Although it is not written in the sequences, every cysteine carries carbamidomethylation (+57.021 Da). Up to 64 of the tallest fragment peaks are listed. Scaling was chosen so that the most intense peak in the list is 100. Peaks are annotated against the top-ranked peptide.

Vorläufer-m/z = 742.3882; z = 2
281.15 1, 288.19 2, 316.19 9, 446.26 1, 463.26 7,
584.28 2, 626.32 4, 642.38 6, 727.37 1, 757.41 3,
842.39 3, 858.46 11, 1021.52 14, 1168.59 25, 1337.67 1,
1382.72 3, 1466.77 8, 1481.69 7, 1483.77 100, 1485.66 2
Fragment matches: 288.19: a2 | 316.19: b2 | 446.26: y4 | 463.26: b3 | 584.28: b9 2+ | 626.32: b4 | 642.38: y6 | 727.37: b5 | 757.41: y7 | 842.39: b6 | 858.46: y8 | 1021.52: y9 | 1168.59: y10 | 1337.67: b11 | 1382.72: y11 | 1483.77: p
Candidate sequences:
1. TK[hydroxyisobutyryl]FYTDPVEAVK - 90%
Error: +0.8 ppm
Share of listed intensity explained: 92%
Bond coverage: 9 of 11
Protein: Succinyl-CoA:3-ketoacid coenzyme A transferase 1, mitochondrial (Oxct1, Q9D0K2)
Protein positions: 40-51
Protein's organism: Mus musculus
Termini: one end was not made by the enzyme
Order not shown by the fragments: P7-V8, A10-V11

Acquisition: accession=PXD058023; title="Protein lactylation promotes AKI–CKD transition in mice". The specimen is from Mus musculus. Kidney tissue ground in liquid nitrogen and lysed in 8 M urea with deacetylase inhibitors (NAM, TSA). Proteins reduced with DTT, alkylated with iodoacetamide and digested with trypsin. Lactyl-lysine peptides enriched, analysed by LC-MS/MS on a timsTOF Pro. Cleaved with trypsin. The experiment used timsTOF Pro as its mass spectrometer. The peak lists were processed by MaxQuant, which moves fragments of known charge to their 1+ m/z.